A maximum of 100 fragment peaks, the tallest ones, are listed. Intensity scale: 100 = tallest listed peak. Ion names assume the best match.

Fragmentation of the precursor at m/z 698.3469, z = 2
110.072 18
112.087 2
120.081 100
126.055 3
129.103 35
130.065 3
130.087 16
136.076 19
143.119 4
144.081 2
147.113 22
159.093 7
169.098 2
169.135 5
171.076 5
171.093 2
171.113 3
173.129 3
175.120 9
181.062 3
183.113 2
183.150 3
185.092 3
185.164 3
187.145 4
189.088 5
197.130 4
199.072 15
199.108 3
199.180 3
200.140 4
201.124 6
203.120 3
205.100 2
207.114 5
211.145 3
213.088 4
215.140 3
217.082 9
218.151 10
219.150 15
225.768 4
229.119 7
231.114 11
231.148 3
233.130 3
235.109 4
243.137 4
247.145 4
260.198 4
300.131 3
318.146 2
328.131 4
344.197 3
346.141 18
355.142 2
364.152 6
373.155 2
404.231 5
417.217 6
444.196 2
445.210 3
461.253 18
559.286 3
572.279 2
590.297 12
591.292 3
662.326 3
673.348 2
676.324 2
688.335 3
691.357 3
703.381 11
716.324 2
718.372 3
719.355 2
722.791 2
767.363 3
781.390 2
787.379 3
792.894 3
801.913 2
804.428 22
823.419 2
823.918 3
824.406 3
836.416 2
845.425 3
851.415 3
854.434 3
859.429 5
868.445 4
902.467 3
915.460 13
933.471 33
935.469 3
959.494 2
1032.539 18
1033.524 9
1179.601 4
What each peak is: 147.11 is y1, 218.15 is y2, 404.23 is y3, 461.25 is y4, 590.30 is y5, 703.38 is y6, 804.43 is y7, 933.47 is y8, 1032.54 is y9, 1179.60 is y10, 217.08 is b2, 364.15 is b3, 129.10 is y1-H2O, 130.09 is y1-NH3, 200.14 is y2-H2O, 201.12 is y2-NH3, 915.46 is y8-H2O, 199.07 is b2-H2O, 346.14 is b3-H2O, 445.21 is b4-H2O, 189.09 is a2, 187.15 is internal-TL-CO, 197.13 is internal-TL-H2O, 207.11 is internal-SF-CO, 215.14 is internal-TL, 219.15 is internal-FV-CO, 229.12 is internal-VE, 235.11 is internal-SF, 247.15 is internal-FV, 355.14 is internal-EGW-H2O, 373.16 is internal-EGW, 120.08 is Imm-F, 159.09 is Imm-W
Peptide call: ESFVETLEGWAK
Certainty: probable
Other contenders: n/a
Modifications: none; Calculated mass: 1394.6718 Da; Mass error: +5.3 ppm; Explained intensity: 64%; Cleavages seen: 10 of 11; Order not fixed by the main ion series: E1-S2

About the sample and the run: Source organism: Triticum aestivum. Experimental condition: material: protoplasts; genotype: transient expression of TaSGT1-GFP; treatment: bait TaSGT1-GFP; time: 16 h after transfection; extract: immunoprecipitation eluate. Enzyme: trypsin. The spectra were recorded with HCD fragmentation.